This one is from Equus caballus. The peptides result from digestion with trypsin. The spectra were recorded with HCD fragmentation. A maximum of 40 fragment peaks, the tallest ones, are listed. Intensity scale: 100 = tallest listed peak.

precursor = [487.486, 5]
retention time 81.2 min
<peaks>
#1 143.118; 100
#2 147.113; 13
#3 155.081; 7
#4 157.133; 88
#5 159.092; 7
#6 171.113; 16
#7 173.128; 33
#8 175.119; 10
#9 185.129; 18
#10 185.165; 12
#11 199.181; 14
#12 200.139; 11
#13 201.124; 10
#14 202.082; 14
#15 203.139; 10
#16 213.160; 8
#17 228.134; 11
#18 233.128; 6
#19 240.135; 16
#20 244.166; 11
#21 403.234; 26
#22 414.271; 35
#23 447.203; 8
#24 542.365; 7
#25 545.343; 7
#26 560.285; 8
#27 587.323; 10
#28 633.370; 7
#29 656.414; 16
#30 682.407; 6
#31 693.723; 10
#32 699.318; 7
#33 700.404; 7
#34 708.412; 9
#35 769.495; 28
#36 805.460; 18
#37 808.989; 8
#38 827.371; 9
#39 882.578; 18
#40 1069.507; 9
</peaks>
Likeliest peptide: AIGISNFNHVQIEKILNKPGLK
Probability correct: 90%
Modifications: none
Formula: C111H185N31O30
Backbone bonds with an ion: 9 of 21
Measured neutral mass: 2432.394 Da
Fragment assignments:
147.11,y1
157.13,a2
185.13,b2
414.27,y4
542.37,y5
656.41,y6
693.72,y18+++
769.50,y7
808.99,y14++
882.58,y8